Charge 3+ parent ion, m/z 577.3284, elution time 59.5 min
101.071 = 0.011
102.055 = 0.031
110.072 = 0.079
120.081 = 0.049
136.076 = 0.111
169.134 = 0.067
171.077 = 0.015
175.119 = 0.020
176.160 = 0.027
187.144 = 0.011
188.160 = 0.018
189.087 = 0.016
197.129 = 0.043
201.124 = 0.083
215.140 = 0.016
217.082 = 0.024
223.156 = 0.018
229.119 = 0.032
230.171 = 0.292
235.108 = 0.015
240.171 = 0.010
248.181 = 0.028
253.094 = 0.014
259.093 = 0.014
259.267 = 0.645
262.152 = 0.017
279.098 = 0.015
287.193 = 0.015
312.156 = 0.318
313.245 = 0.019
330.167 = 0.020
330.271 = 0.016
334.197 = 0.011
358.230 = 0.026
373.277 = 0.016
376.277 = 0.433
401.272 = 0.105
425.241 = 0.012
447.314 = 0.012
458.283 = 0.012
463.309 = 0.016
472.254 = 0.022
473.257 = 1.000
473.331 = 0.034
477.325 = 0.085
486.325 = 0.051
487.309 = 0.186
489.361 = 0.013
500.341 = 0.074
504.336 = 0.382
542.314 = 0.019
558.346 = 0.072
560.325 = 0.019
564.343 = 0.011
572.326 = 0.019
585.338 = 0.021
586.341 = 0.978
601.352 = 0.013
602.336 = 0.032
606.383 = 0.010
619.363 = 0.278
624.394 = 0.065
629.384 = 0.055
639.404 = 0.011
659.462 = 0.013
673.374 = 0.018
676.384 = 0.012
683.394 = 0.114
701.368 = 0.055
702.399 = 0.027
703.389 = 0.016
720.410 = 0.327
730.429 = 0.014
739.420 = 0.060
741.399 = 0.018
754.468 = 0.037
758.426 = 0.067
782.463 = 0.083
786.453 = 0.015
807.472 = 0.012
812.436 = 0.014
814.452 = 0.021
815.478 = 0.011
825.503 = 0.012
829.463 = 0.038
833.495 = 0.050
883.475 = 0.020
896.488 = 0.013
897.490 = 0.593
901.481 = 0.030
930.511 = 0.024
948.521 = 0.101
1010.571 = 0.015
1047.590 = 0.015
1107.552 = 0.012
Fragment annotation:
376.28  y1 +K[TMT6plex]
504.34  y2 +Q
619.36  y3 +D
720.41  y4 +T
833.50  y5 +I
948.52  y6 +D
1047.59  y7 +V
287.19  b1 +[TMT6plex]-G
358.23  b2 +A
473.26  b3 +D
586.34  b4 +I
683.39  b5 +P
782.46  b6 +V
897.49  b7 +D
1010.57  b8 +I
486.33  y2-H2O
487.31  y2-NH3
601.35  y3-H2O
602.34  y3-NH3
702.40  y4-H2O
703.39  y4-NH3
815.48  y5-H2O
930.51  y6-H2O
558.35  a4
754.47  a6
169.13  int PV-CO
187.14  int IT-CO
189.09  int TD-CO
197.13  int PV
201.12  int DI-CO
215.14  int IT
217.08  int TD
229.12  int DI
312.16  int PVD
330.17  int DIT
425.24  int DIPV
101.07  imm Q
230.17  intact tag
Call: [TMT6plex]-GADIPVDITDQK[TMT6plex]
Posterior probability: 99%
Calculated mass: 1728.9664 Da; Precursor mass error: -1.7 ppm; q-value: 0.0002

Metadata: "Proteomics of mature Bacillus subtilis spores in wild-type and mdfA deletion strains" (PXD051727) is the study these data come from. Species sampled: Bacillus subtilis PY79. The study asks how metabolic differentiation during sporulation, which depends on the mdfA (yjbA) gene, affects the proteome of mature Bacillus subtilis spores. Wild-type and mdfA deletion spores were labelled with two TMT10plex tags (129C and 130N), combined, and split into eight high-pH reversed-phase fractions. Sample conditions: strain: PY79; material: mature spores; extract: high pH reversed-phase peptide fraction; fraction: 2. Proteins were cut into peptides with trypsin. The experiment used Orbitrap Fusion as its mass spectrometer.